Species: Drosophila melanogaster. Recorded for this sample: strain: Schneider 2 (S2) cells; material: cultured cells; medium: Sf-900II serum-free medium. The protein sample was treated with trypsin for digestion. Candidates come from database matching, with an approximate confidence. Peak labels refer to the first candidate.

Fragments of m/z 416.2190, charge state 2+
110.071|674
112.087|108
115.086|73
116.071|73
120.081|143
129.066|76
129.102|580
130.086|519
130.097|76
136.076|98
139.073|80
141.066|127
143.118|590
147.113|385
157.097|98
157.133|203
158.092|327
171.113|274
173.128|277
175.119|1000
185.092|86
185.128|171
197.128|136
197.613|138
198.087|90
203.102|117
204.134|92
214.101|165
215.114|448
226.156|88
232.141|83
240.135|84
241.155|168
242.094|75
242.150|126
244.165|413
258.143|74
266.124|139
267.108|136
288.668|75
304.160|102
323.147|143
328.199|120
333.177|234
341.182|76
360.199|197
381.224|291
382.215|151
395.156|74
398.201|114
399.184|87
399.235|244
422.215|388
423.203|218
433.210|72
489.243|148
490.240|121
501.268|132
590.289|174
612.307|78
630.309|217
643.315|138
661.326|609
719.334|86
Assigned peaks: 175.12 is y1+ +R; 360.20 is y3+ +AN; 489.24 is y4+ +E; 590.29 is y5+ +T; 661.33 is y6+ +A; 171.11 is b2+ +AV; 242.15 is b3+ +A; 158.09 is y1-NH3+; 643.32 is y6-H2O+; 143.12 is a2+; 112.09 is immonium R-NH3
Candidate sequences:
* AVATEANR | 99%
PTMs: none | Chemical formula: C33H58N12O13 | Calculated mass: 830.4246 Da | Precursor mass error: -1.4 ppm | Share of listed intensity explained: 29% | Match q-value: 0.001 | From protein: vesicle-fusing ATPase (Vps4, Q9Y162) | Order not fixed by the main ion series: A1-V2, A6-N7